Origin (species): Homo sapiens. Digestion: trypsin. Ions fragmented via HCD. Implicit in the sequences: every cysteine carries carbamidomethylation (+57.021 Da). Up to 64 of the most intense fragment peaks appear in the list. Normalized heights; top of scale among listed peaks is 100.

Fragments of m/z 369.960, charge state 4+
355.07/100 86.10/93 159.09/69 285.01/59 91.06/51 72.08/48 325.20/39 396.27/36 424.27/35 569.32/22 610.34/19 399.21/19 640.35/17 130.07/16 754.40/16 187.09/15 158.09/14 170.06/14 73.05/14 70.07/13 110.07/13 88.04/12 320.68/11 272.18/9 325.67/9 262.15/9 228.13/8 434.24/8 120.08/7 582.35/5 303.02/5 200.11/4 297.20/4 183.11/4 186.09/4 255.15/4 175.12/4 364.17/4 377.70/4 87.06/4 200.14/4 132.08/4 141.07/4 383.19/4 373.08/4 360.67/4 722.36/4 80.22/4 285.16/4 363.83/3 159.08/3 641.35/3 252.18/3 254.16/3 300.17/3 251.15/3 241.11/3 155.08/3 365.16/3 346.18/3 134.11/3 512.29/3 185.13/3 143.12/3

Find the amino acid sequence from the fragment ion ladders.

The precursor appears at m/z 369.960 with charge 4+; its neutral mass is 1475.811 Da.

y series read C-terminus first; origin at water plus a proton (19.018):
y1 175.12: +156.10 = R
y2 262.15: +87.03 = S
y3 399.21: +137.06 = H
y4 512.29: +113.08 = L/I
y5 569.32: +57.03 = G
y6 640.35: +71.03 = A
y7 754.40: +114.05 = N
Beyond the last y ion, up to the whole peptide (MH+): 722.42 = unidentified residues

Reading the b ions from the N-terminus, with a proton (1.007) as the start:
b2 254.16: +253.15 = a mass that would fit P + R
b3 325.20: +71.04 = A
b4 424.27: +99.07 = V
b5 610.34: +186.07 = W

Across the two ladders, b 610.34 to the complement of y 754.40: 113.09 = L/I

From these steps alone: [253.15]AVWLNAGLHSR. I and L are not distinguished.

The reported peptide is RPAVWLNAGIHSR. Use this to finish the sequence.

253.15 Da is RP, whose residues add up to 253.154.
The whole peptide comes to 1475.811 Da, against 1475.811 measured.

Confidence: 0.99
Marked peaks: 175.12 y1 +R | 262.15 y2 +S | 399.21 y3 +H | 200.11 y3^2 | 512.29 y4 +I | 569.32 y5 +G | 285.16 y5^2 | 640.35 y6 +A | 320.68 y6^2 | 754.40 y7 +N | 377.70 y7^2 | 434.24 y8^2 +L | 254.16 b2 +RP | 325.20 b3 +A | 424.27 b4 +V | 610.34 b5 +W | 158.09 y1-NH3 | 297.20 a3 | 396.27 a4 | 582.35 a5 | 186.09 internal-NA | 200.14 internal-LN-CO | 228.13 internal-LN | 251.15 internal-IH | 272.18 internal-WL-CO | 300.17 internal-WL | 70.07 P immonium | 72.08 V immonium | 86.10 L/I immonium | 87.06 N immonium | 110.07 H immonium | 159.09 W immonium